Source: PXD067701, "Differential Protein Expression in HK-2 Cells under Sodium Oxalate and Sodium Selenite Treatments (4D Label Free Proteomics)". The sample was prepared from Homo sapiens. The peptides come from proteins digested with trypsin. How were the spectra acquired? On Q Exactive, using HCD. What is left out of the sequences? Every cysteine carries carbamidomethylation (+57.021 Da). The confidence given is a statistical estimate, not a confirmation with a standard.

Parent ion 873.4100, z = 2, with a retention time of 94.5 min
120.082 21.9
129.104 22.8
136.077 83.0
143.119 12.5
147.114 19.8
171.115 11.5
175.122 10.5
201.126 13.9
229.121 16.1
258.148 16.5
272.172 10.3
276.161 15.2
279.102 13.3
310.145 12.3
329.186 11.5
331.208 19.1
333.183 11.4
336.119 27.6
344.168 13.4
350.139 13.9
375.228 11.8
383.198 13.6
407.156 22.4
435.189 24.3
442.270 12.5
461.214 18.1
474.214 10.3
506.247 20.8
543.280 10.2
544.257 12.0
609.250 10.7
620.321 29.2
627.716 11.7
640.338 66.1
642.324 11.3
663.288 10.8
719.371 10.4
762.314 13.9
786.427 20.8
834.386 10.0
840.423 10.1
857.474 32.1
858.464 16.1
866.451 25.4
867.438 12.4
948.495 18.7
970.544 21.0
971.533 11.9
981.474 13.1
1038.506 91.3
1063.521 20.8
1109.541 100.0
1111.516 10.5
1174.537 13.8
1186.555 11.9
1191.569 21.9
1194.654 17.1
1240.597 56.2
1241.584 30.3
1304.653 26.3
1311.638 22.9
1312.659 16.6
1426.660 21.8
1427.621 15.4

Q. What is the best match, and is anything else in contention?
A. VGYDAMAGDFVNMVEK
Certainty: 0.99
Runners-up: none

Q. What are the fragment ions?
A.
- y1, 147.114
- y2, 276.161
- y3, 375.228
- y5, 620.321
- y6, 719.371
- y7, 866.451
- y8, 981.474
- y9, 1038.506
- y10, 1109.541
- y11, 1240.597
- y12, 1311.638
- y13, 1426.660
- b4, 435.189
- y2-H2O, 258.148
- a2, 129.104
- int YDA, 350.139
- int GYDA, 407.156
- imm F, 120.082
- imm Y, 136.077

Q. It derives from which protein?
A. 60 kDa heat shock protein, mitochondrial (HSPD1, P10809), residues 501 to 516.

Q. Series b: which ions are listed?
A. b4.